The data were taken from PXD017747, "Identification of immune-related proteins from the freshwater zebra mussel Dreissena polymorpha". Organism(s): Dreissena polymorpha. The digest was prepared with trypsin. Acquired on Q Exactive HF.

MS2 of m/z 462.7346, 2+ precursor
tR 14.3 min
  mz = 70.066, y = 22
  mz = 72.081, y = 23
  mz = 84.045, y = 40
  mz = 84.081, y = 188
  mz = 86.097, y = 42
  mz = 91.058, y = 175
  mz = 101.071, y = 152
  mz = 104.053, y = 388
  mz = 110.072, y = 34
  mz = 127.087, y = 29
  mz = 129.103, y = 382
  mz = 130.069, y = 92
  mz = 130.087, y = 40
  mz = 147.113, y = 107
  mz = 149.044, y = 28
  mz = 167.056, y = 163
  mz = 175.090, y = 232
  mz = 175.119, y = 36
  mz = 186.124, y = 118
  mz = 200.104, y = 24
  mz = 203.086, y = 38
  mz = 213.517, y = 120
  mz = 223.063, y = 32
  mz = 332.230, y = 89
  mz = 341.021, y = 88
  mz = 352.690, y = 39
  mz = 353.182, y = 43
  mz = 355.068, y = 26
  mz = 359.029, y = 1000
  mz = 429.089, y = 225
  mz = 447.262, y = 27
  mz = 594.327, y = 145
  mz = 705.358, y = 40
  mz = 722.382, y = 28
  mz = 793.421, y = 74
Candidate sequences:
* MAQFDGKK [secure, 99%]
Chemical formula: C40H65N11O12S | Share of listed intensity explained: 47% | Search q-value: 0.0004
Assigned peaks:
| m/z | ion |
|---|---|
| 84.045 | imm. Q-NH3 |
| 84.081 | imm. K-NH3 |
| 101.071 | imm. Q |
| 104.053 | imm. M |
| 129.103 | y1-H2O |
| 130.087 | y1-NH3 |
| 147.113 | y1 |
| 175.090 | a2 |
| 203.086 | b2 |
| 332.230 | y3 |
| 352.690 | y6-H2O++ |
| 353.182 | y6-NH3++ |
| 447.262 | y4 |
| 594.327 | y5 |
| 705.358 | y6-NH3 |
| 722.382 | y6 |
| 793.421 | y7 |